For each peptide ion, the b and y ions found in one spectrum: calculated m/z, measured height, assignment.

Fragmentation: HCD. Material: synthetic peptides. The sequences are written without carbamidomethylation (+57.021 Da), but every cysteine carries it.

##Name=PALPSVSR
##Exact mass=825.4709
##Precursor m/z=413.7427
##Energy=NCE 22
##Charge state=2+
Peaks
545.3042 ... 999 [y5]
169.0972 ... 430 [b2]
282.1812 ... 360 [b3]
658.3882 ... 250 [y6]
729.4254 ... 140 [y7]
329.6978 ... 80 [y6 2+]
273.1557 ... 40 [y5 2+]
448.2514 ... 30 [y4]

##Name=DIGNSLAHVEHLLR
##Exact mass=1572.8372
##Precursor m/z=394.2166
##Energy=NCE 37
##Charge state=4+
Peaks
766.4570 ... 999 [y6]
667.3886 ... 967 [y5]
452.2616 ... 774 [y7 2+]
538.3460 ... 580 [y4]
175.1190 ... 548 [y1]
401.2871 ... 483 [y3]
288.2030 ... 354 [y2]
487.7802 ... 322 [y8 2+]
269.6766 ... 161 [y4 2+]
903.5159 ... 161 [y7]
229.1183 ... 97 [b2]
301.8435 ... 97 [y7 3+]
383.7321 ... 97 [y6 2+]
587.8382 ... 97 [y10 2+]
974.5530 ... 97 [y8]
325.5225 ... 64 [y8 3+]

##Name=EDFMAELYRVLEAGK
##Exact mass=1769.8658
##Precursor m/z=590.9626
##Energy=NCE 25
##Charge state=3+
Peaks
624.8510 ... 999 [y11 2+]
690.3712 ... 370 [y12 2+]
589.3324 ... 350 [y10 2+]
763.9054 ... 230 [y13 2+]
524.8111 ... 130 [y9 2+]
468.2691 ... 80 [y8 2+]
245.0768 ... 70 [b2]
821.4189 ... 50 [y14 2+]
275.1714 ... 40 [y3]
392.1452 ... 30 [b3]
386.7374 ... 20 [y7 2+]
404.2140 ... 20 [y4]
204.1343 ... 10 [y2]
517.2980 ... 10 [y5]

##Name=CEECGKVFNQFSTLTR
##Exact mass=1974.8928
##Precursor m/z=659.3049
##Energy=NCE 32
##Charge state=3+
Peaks
577.3304 ... 999 [y5]
724.3988 ... 959 [y6]
290.0805 ... 539 [b2]
1113.5687 ... 460 [y9]
852.4574 ... 380 [y7]
966.5003 ... 350 [y8]
779.3958 ... 300 [y13 2+]
843.9171 ... 280 [y14 2+]
1212.6372 ... 280 [y10]
490.2984 ... 270 [y4]
419.1231 ... 220 [b3]
699.3804 ... 180 [y12 2+]
175.1190 ... 170 [y1]
863.3386 ... 170 [b7]
276.1666 ... 130 [y2]
764.2702 ... 100 [b6]
908.4384 ... 70 [y15 2+]
389.2507 ... 50 [y3]
1010.4070 ... 50 [b8]
382.6387 ... 30 [b6 2+]
432.1729 ... 30 [b7 2+]
505.7072 ... 30 [b8 2+]

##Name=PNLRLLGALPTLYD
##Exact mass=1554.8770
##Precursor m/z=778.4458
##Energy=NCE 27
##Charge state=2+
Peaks
948.5989 ... 999 [b9]
608.2926 ... 559 [y5]
573.8533 ... 440 [b11 2+]
297.1081 ... 270 [y2]
630.3953 ... 230 [b12 2+]
835.5148 ... 210 [b8]
1259.7834 ... 200 [b12]
474.8031 ... 160 [b9 2+]
1146.6993 ... 140 [b11]
523.3295 ... 110 [b10 2+]
711.9270 ... 110 [b13 2+]
707.4563 ... 90 [b6]
721.3767 ... 80 [y6]
410.1922 ... 60 [y3]
418.2610 ... 40 [b8 2+]
594.3722 ... 40 [b5]
481.2881 ... 30 [b4]
764.4777 ... 30 [b7]
212.1030 ... 20 [b2]
849.4352 ... 10 [y8]

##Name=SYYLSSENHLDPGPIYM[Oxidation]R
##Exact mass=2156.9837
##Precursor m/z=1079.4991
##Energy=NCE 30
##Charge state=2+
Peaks
849.4287 ... 999 [y7]
1309.5696 ... 609 [b11]
414.1660 ... 210 [b3]
964.4557 ... 150 [y8]
1081.4585 ... 140 [b9]
1194.5426 ... 120 [b10]
251.1026 ... 110 [b2]
175.1190 ... 60 [y1]
816.3777 ... 60 [y14 2+]
1077.5398 ... 60 [y9]
485.2177 ... 50 [y3]
527.2500 ... 50 [b4]
954.4515 ... 50 [y16 2+]
1214.5986 ... 50 [y10]
614.2820 ... 40 [b5]
872.9198 ... 40 [y15 2+]
1328.6416 ... 40 [y11]
695.3545 ... 30 [y5]
772.8618 ... 30 [y13 2+]
1631.7483 ... 30 [y14]
322.1544 ... 20 [y2]
1544.7162 ... 20 [y13]
752.3760 ... 10 [y6]
944.3996 ... 10 [b8]
1463.6438 ... 10 [b13]

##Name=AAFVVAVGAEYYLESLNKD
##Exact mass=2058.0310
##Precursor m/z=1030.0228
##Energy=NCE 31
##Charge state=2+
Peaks
290.1499 ... 999 [b3]
389.2183 ... 829 [b4]
559.3239 ... 779 [b6]
1401.6532 ... 619 [y12]
488.2867 ... 500 [b5]
576.2988 ... 400 [y5]
1500.7217 ... 280 [y13]
705.3414 ... 270 [y6]
1571.7588 ... 240 [y14]
981.4888 ... 170 [y8]
376.1827 ... 160 [y3]
1344.6318 ... 160 [y11]
818.4254 ... 130 [y7]
1144.5521 ... 120 [y9]
1273.5947 ... 120 [y10]
262.1397 ... 100 [y2]
658.3923 ... 100 [b7]
1670.8271 ... 100 [y15]
715.4138 ... 80 [b8]

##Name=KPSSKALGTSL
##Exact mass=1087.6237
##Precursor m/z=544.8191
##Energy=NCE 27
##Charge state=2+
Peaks
960.5360 ... 999 [y10]
480.7717 ... 749 [y10 2+]
479.2718 ... 430 [b10 2+]
219.1339 ... 370 [y2]
863.4833 ... 290 [y9]
435.7558 ... 250 [b9 2+]
226.1550 ... 230 [b2]
712.4352 ... 190 [b7]
870.5043 ... 170 [b9]
599.3511 ... 90 [b6]
769.4567 ... 90 [b8]
132.1019 ... 80 [y1]
490.2871 ... 80 [y5]
320.1816 ... 70 [y3]
776.4512 ... 70 [y8]
377.2031 ... 60 [y4]
400.2191 ... 60 [b4]
528.3140 ... 60 [b5]
561.3243 ... 40 [y6]
313.1870 ... 30 [b3]
689.4192 ... 30 [y7]
957.5364 ... 30 [b10]
356.7213 ... 10 [b7 2+]

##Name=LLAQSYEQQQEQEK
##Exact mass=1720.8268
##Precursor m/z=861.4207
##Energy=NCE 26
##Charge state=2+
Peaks
1296.5702 ... 999 [y10]
227.1754 ... 559 [b2]
1209.5382 ... 539 [y9]
1046.4749 ... 519 [y8]
748.3366 ... 500 [y12 2+]
1495.6659 ... 370 [y12]
917.4323 ... 350 [y7]
712.8181 ... 260 [y11 2+]
789.3737 ... 250 [y6]
661.3151 ... 240 [y5]
533.2566 ... 210 [y4]
1424.6288 ... 190 [y11]
426.2711 ... 180 [b4]
298.2125 ... 160 [b3]
276.1554 ... 130 [y2]
404.2140 ... 130 [y3]
513.3031 ... 120 [b5]
147.1128 ... 90 [y1]
648.7888 ... 90 [y10 2+]
804.8787 ... 80 [y13 2+]
676.3665 ... 70 [b6]
805.4091 ... 70 [b7]
1061.5262 ... 70 [b9]
933.4677 ... 60 [b8]
1318.6273 ... 60 [b11]
1189.5848 ... 50 [b10]
1446.6859 ... 40 [b12]
605.2728 ... 30 [y9 2+]
1575.7285 ... 30 [b13]
1608.7500 ... 10 [y13]

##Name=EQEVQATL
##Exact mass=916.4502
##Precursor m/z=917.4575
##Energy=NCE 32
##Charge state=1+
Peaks
387.1510 ... 999 [b3]
258.1085 ... 311 [b2]
486.2195 ... 311 [b4]
685.3151 ... 147 [b6]
233.1496 ... 131 [y2]
432.2453 ... 131 [y4]
614.2780 ... 131 [b5]

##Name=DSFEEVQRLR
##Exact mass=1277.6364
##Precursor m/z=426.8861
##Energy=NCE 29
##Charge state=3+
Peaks
538.7960 ... 999 [y8 2+]
465.2618 ... 859 [y7 2+]
400.7405 ... 290 [y6 2+]
175.1190 ... 150 [y1]
582.3120 ... 130 [y9 2+]
336.2192 ... 120 [y5 2+]
203.0663 ... 80 [b2]
288.2030 ... 30 [y2]
286.6850 ... 10 [y4 2+]